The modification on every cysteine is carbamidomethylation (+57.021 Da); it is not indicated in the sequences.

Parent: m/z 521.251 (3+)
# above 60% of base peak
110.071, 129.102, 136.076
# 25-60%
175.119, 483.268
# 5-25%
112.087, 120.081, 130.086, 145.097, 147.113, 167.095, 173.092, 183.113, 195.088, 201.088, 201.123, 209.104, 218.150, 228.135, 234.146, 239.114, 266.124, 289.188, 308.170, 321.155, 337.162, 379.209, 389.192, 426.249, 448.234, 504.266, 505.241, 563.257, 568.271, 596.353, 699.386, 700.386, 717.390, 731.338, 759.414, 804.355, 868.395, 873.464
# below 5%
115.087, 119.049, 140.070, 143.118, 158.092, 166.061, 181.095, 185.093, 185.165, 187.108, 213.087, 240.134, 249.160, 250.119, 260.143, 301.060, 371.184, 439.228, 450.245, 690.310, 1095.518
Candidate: EVTHNIHYETYR
Chance of being right: 99%
Chemical formula: C69H100N20O22
Calculated mass: 1560.7321 Da
Bonds covered: 6 of 11
Protein: Septin (SEPTIN3, G1SUT7)
Position in protein: 314-325
Ions assigned:
m/z 175.119: y1+
m/z 439.228: y3+
m/z 568.271: y4+
m/z 731.338: y5+
m/z 868.395: y6+
m/z 1095.518: y8+
m/z 158.092: y1-NH3+
m/z 321.155: y2-NH3+
m/z 563.257: b5-H2O+
m/z 201.123: a2+
m/z 110.071: imm. H
m/z 112.087: imm. R-NH3
m/z 136.076: imm. Y

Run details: The biological material was derived from Oryctolagus cuniculus. Experimental condition: material: brain-derived extracellular vesicles. The proteins underwent trypsin digestion. The instrument used was Orbitrap Exploris 240.